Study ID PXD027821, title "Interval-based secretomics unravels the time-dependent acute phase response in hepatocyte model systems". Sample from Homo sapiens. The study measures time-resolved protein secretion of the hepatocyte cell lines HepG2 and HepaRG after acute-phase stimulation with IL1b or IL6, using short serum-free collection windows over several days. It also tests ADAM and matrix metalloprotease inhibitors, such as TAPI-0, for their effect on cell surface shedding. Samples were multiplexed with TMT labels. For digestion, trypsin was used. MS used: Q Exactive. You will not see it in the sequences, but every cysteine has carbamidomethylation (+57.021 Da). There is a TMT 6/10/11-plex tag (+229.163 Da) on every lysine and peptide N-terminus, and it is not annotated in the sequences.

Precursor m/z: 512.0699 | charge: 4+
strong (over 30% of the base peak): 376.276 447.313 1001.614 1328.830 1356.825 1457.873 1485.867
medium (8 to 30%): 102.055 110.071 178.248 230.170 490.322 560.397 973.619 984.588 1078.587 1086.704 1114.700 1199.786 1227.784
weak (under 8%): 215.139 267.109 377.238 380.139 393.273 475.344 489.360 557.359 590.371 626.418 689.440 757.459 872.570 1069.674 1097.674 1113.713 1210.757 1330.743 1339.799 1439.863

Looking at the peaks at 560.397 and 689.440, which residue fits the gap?
The distance between the peaks is 129.043, which fits the residue mass of glutamate (E), 129.043.

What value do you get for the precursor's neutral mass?
Multiplying (m/z − 1.00728) by 4 gives a neutral mass of 2044.250 Da.

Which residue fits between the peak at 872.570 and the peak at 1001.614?
Taking the difference yields 129.044, in agreement with glutamate (E), residue mass 129.043.

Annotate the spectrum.
102.055 imm(E), 230.170 whole tag, 376.276 y1, 447.313 y2, 560.397 y3, 689.440 y4, 872.570 b3, 973.619 a4, 984.588 b4-NH3, 1001.614 b4, 1086.704 a5, 1097.674 b5-NH3, 1114.700 b5, 1199.786 a6, 1210.757 b6-NH3, 1227.784 b6, 1328.830 a7, 1339.799 b7-NH3, 1356.825 b7, 1457.873 a8, 1485.867 b8

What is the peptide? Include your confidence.
KREEILEEIAK
Certainty: confident, 99%